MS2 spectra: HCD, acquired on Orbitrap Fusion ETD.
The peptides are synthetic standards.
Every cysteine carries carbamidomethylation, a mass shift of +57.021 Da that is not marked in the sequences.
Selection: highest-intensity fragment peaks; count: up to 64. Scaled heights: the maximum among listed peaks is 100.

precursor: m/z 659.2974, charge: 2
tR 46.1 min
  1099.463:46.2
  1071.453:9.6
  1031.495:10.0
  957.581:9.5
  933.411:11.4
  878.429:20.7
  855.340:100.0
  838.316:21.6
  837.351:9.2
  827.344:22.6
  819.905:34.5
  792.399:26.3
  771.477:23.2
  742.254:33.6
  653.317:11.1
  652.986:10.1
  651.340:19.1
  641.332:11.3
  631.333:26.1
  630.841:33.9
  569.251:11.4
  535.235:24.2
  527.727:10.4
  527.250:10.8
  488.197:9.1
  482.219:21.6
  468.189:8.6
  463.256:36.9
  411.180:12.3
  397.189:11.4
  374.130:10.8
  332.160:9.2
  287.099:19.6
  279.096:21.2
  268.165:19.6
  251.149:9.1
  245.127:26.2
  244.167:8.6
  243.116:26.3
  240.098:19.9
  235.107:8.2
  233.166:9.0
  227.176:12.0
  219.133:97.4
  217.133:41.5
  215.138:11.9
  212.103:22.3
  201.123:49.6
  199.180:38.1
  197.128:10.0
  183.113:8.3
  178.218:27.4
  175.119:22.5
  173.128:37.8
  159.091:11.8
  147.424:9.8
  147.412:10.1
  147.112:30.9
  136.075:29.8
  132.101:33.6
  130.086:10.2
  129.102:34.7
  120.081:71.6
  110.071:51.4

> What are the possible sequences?
DGNSACHLPFSL (almost certain)

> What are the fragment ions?
855.340 = b8; 219.133 = y2; 120.081 = Imm-F; 110.071 = Imm-H; 201.123 = y2-H2O; 1099.463 = b10; 463.256 = y4; 132.101 = y1; 742.254 = b7; 827.344 = a8; 482.219 = int. ACHL; 838.316 = b8-NH3; 287.099 = b3; 411.180 = int. CHL; 374.130 = b4; 1031.495 = y9; 1071.453 = a10; 332.160 = int. PFS; 468.189 = b9-NH3(2+)

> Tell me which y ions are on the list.
y1, y2, y4 and y9.

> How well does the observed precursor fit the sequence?
The theoretical m/z is 659.2982, which gives an error of -1.3 ppm.

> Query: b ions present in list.
b3, b4, b7, b8 and b10.